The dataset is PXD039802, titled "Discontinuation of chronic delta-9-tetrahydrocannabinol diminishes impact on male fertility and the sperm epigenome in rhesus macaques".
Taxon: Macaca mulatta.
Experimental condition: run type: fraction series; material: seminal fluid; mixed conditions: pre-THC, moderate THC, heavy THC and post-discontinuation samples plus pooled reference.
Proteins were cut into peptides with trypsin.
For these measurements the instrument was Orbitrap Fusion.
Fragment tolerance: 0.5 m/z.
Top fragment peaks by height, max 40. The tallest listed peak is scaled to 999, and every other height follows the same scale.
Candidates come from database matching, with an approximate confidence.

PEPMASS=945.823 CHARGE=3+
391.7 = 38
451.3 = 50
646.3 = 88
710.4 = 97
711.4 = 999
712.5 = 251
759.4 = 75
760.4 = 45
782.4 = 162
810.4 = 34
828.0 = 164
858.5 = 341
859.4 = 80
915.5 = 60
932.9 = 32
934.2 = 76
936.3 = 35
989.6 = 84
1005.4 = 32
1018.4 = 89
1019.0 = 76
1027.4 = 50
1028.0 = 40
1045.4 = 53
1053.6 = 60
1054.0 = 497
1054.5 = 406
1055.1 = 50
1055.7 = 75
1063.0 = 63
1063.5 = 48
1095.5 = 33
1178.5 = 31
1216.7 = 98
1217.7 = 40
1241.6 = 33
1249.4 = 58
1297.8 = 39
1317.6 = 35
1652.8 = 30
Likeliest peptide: (tmtpro)-GQGVLVGN(deam)WTGDYQDGTAPYK(tmtpro)
Assignment confidence: 95%
Not ruled out: none
Formula: C115[13C]14H193N27[15N]4O40 | Monoisotopic mass: 2834.4372 Da | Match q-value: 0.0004 | Measured neutral mass: 2834.447 Da | Order not shown by the fragments: G1-V4, N8-W9, G11-Y13, Q14-T17, P19-Y20
Assigned peaks: 451.3 (y1), 711.4 (y3), 782.4 (y4), 391.7 (y4 2+), 810.4 (y12 2+), 989.6 (y15 2+), 1095.5 (y17 2+), 646.3 (b4), 759.4 (b5), 858.5 (b6), 915.5 (b7), 1216.7 (b9), 1317.6 (b10), 1652.8 (b13), 1027.4 (b17 2+), 1063.0 (b18 2+), 1018.4 (b17-H2O 2+), 1054.0 (b18-H2O 2+), 712.5 (y3 M+1), 760.4 (b5 M+1), 859.4 (b6 M+1), 1217.7 (b9 M+1)